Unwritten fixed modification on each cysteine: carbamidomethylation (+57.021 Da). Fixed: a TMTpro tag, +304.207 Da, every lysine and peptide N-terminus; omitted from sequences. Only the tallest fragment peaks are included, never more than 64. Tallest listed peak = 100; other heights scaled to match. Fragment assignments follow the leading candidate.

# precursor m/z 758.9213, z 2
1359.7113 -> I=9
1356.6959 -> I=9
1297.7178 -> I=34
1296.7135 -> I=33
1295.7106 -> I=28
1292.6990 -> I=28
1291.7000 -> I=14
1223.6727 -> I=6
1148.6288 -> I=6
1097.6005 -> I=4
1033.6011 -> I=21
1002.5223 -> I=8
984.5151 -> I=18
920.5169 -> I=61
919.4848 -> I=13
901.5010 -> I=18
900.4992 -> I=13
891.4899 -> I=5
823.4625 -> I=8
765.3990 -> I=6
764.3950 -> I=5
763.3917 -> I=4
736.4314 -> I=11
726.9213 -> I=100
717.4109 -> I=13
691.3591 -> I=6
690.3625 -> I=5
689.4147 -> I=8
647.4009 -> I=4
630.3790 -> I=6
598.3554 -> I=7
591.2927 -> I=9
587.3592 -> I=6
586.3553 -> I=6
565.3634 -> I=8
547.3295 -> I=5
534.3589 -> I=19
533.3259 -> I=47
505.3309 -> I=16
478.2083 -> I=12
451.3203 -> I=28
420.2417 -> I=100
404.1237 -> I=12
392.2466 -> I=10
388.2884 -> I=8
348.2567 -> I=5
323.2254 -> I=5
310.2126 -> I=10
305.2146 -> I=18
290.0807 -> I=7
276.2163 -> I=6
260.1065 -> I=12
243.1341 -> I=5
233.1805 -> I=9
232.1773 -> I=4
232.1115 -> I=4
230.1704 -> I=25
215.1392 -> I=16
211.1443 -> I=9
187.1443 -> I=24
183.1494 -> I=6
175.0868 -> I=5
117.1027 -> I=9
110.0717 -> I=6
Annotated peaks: 451.3203 y1; 598.3554 y2; 984.5151 y5; 1097.6005 y6; 420.2417 b1; 533.3259 b2; 630.3790 b3; 717.4109 b4; 919.4848 b5; 534.3589 y2-CH4SO; 736.4314 y3-CH4SO; 823.4625 y4-CH4SO; 920.5169 y5-CH4SO; 1033.6011 y6-CH4SO; 1002.5223 b6-CH4SO; 392.2466 a1; 505.3309 a2; 689.4147 a4; 891.4899 a5; 726.9213 parent-CH4SO²⁺; 305.2146 intact tag
Suggested sequence: DLPSW(+15.99)M(+15.99)K (confidence 90%)
PTMs: oxidation on W5 and oxidation on M6
Mass error: +1.8 ppm
Explained intensity: 53%
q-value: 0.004
Source protein: DNA-dependent protein kinase catalytic subunit (PRKDC, P78527)
Organism: Homo sapiens
Stretches of unproven order: none

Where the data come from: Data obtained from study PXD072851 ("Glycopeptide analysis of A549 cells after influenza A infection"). Cells lysed in strong lysis buffer, trypsin digestion, TMT labelling, glycopeptide enrichment with phenylboronic acid beads (glyco proteome), off-line pre-fractionation, nano-LC-MS/MS on Orbitrap (Q Exactive Plus / Exploris 480). Recorded for this sample: organism: Homo sapiens; influenza A virus; strain: A549; material: cells; fraction: F13. The protein sample was treated with trypsin for digestion. Fragmentation method: HCD.